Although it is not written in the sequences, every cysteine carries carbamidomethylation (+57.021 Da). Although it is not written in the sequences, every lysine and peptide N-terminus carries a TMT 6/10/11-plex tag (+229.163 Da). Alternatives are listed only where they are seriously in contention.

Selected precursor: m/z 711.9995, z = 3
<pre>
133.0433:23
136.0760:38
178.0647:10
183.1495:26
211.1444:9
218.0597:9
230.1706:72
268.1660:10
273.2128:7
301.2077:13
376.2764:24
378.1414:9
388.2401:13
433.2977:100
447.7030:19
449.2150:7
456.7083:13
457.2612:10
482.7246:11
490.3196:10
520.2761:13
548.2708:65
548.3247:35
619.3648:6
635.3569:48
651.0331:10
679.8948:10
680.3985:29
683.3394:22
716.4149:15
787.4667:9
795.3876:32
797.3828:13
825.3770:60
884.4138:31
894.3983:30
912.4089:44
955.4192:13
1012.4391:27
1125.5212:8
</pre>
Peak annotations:
376.2764  y1 +K
433.2977  y2 +G
548.3247  y3 +D
635.3569  y4 +S
795.3876  y5 +C
955.4192  y6 +C
1012.4391  y7 +G
1125.5212  y8 +L
301.2077  b1 +A
388.2401  b2 +S
548.2708  b3 +C
825.3770  b5 +YN
912.4089  b6 +S
894.3983  b6-H2O
273.2128  a1
520.2761  a3
797.3828  a5
884.4138  a6
183.1495  int. PL-CO
211.1444  int. PL
218.0597  int. GC
268.1660  int. PLG
133.0433  C(cam) immonium
136.0760  Y immonium
230.1706  cleaved tag
Best hit: ASCYNSPLGCCSDGK
Certainty: 0.99
Molecular formula: C81[13C]8H142N22[15N]2O30S3
Matched intensity: 80%
Backbone bonds with an ion: 13 of 14
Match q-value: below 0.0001
Protein match: Agrin (Agrn, A2ASQ1)

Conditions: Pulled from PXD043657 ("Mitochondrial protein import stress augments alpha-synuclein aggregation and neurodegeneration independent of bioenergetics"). Organism of origin: Mus musculus. Conditions of this sample: material: spinal cord, Triton X-100 insoluble fraction; extract: 0.5% Triton X-100 insoluble fraction. Peptides were generated by digestion with trypsin. Data acquired on Orbitrap Fusion Lumos.